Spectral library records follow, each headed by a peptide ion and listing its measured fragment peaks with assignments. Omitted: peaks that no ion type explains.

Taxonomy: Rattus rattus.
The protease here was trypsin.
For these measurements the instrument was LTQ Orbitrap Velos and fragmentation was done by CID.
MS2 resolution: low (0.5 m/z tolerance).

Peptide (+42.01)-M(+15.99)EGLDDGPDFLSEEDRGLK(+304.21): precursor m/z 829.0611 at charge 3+
- 319.19 58 b2+
- 376.20 300 b3+
- 377.25 57 b3+ isotope
- 451.43 136 y1+
- 489.17 149 b4+
- 490.24 53 b4+ isotope
- 604.32 52 b5+
- 619.57 173 y8++
- 676.07 93 y9++
- 749.66 66 y10++
- 766.32 300 y18+++
- 855.75 219 y12++
- 884.28 452 y13++
- 941.75 417 y14++
- 999.32 1000 y15++
- 1018.20 52 b18++
- 1055.87 43 y16++
- 1084.02 98 y17++
- 1139.90 191 y18-H2O++
- 1148.96 497 y18++
Estimated confidence: 99%

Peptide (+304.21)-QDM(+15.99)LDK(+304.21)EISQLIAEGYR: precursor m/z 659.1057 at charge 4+
- 338.29 70 y2+
- 395.33 329 y3+
- 396.32 62 y3+ isotope
- 433.34 59 b1+
- 524.25 424 y4+
- 525.25 89 y4+ isotope
- 548.32 64 b2+
- 595.36 1000 y5+
- 596.34 269 y5+ isotope
- 678.64 153 b6++
- 695.30 84 b3+
- 708.44 709 y6+
- 709.45 252 y6+ isotope
- 743.11 512 b7++
- 799.66 472 b8++
- 821.56 131 y7+
- 843.14 107 b9++
- 897.96 63 b10-H2O++
- 907.26 679 b10++
- 963.77 663 b11++
- 1036.59 77 y9+
Estimated confidence: 99%

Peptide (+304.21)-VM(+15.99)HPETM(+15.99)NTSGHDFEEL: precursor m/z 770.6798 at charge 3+
- 404.41 210 b1+
- 551.40 205 b2+
- 592.28 625 b13+++
- 641.21 388 b14+++
- 660.49 170 a3+
- 684.35 1000 b15+++
- 688.51 901 b3+
- 727.02 641 b16+++
- 812.14 382 y14++
- 830.15 209 b12++
- 846.59 150 y7+
- 887.37 232 b13++
- 961.30 207 b14++
- 1025.75 193 b15++
- 1090.27 169 b16++
Estimated confidence: 99%

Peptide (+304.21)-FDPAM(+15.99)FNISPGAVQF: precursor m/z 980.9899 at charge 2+
- 277.21 68 y2-NH3+
- 567.32 79 b2+
- 618.34 415 y6+
- 619.53 79 y6+ isotope
- 705.31 283 y7+
- 882.54 120 b5+
- 1029.62 102 b6+
- 1256.72 478 b8+
- 1325.79 175 b9-H2O+
- 1343.66 1000 b9+
- 1509.58 67 y14+
- 1568.74 194 b12+
- 1569.87 162 b12+ isotope
- 1667.92 202 b13+
Estimated confidence: 99%

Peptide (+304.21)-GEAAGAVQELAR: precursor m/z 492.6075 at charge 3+
- 175.12 91 y1+
- 228.14 42 y2-H2O+
- 246.17 230 y2+
- 308.67 49 y5++
- 345.78 126 b5++
- 358.38 90 y6++
- 359.31 156 y3+
- 381.34 322 b6++
- 393.90 44 y7++
- 430.93 383 b7++
- 457.84 50 y9++
- 470.31 35 y4-H2O+
- 559.40 464 b9++
- 562.31 150 b3+
- 563.28 28 b3+ isotope
- 598.35 39 y5-H2O+
- 599.34 55 y5-NH3+
- 616.19 1000 b10++ or y5+
- 633.36 133 b4+
- 651.58 263 b11++
- 690.38 217 b5+
- 691.40 42 b5+ isotope
- 715.45 202 y6+
- 716.43 70 y6+ isotope
- 761.46 505 b6+
- 762.45 121 b6+ isotope
- 786.48 28 y7+
- 843.51 91 y8+
- 844.58 31 y8+ isotope
- 860.51 99 b7+
- 861.60 26 b7+ isotope
Estimated confidence: 99%

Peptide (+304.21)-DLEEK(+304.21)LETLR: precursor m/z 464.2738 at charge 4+
- 175.13 32 y1+
- 288.31 57 y2+
- 316.38 136 y5++
- 331.86 124 b3++
- 355.41 54 y6+++
- 389.35 263 y3+
- 390.38 45 y3+ isotope
- 396.36 95 b4++
- 420.29 241 b1+
- 479.08 32 y9+++
- 500.28 70 y4-H2O+
- 518.30 633 y4+
- 519.29 143 y4+ isotope
- 532.46 333 y6++
- 587.98 107 y7-H2O++
- 596.99 385 y7++
- 603.42 82 b5-H2O++
- 612.47 1000 b5++
- 631.42 360 y5+
- 632.39 94 y5+ isotope
- 661.52 109 y8++
- 662.41 135 b3+
- 669.06 98 b6++
- 791.47 34 b4+
Estimated confidence: 99%